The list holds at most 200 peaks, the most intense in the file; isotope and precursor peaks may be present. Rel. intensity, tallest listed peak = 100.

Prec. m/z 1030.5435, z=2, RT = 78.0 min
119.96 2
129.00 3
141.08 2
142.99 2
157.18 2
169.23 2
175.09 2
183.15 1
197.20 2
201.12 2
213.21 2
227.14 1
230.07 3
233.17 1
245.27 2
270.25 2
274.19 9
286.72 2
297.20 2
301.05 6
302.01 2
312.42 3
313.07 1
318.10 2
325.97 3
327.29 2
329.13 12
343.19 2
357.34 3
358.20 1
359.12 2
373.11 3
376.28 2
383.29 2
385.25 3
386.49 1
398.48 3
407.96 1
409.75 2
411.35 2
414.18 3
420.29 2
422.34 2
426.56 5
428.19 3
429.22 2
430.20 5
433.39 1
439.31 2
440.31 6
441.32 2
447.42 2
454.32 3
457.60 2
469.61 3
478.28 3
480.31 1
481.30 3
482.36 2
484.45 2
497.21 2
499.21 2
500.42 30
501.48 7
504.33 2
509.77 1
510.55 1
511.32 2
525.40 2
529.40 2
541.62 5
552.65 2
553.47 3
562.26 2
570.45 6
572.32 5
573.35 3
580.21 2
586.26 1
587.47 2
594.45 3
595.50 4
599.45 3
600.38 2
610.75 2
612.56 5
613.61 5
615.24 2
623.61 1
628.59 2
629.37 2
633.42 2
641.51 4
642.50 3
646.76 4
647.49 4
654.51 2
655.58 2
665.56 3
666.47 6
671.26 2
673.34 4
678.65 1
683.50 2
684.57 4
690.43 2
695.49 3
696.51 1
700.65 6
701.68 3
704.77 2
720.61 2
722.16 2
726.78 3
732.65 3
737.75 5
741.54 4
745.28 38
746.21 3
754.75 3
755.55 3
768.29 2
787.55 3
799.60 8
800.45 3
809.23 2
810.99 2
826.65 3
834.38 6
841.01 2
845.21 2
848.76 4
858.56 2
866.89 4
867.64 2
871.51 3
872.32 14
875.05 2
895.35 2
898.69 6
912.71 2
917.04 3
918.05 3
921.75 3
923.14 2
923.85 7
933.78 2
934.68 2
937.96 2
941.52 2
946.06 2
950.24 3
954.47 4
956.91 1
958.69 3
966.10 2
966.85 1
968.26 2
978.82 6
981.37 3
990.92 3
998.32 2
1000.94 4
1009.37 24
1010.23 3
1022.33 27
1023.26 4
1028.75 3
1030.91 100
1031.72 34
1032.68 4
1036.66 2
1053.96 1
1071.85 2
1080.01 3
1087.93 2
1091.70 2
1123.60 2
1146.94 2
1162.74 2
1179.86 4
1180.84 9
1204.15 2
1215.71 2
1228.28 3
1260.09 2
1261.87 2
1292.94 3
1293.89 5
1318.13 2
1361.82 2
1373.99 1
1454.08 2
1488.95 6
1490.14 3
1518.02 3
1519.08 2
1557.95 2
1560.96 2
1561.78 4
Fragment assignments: 157.18 [y1-H2O], 274.19 [y2], 329.13 [b3], 385.25 [y3-H2O], 439.31 [b4-H2O], 440.31 [b4-NH3], 441.32 [b4-NH3 iso1], 500.42 [y4], 501.48 [y4 iso1], 572.32 [b5], 599.45 [y5], 600.38 [y5 iso1], 683.50 [y6-NH3], 700.65 [y6], 701.68 [y6 iso1], 745.28 [y14++], 799.60 [y7], 800.45 [y7 iso1], 866.89 [y16++], 898.69 [y8], 1179.86 [y11], 1292.94 [y12], 1488.95 [y14], 1490.14 [y14 iso1], 1560.96 [b15]
Likeliest peptide: (carb)-GDIQDPVLGSHVVTVPEVR, highly likely
Calculated monoisotopic mass: 2059.0698 Da; Matched intensity: 21%; Source protein: Ribosome-binding factor A (rbfA, A9W681); Residues: 32-50; Protein's organism: Methylorubrum extorquens; Order not fixed by the main ion series: G1-I3, Q4-D5, P6-V7, G9-H11, P16-E17, V18-R19

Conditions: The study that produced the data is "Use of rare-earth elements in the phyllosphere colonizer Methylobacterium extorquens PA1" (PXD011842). Sample origin: Methylorubrum extorquens PA1. Experimental condition: strain: PA1; material: bacterial cells. The peptides come from proteins digested with trypsin. MS/MS on Orbitrap Fusion, fragmentation by HCD. Low-resolution MS/MS; allow 0.5 m/z on fragment masses.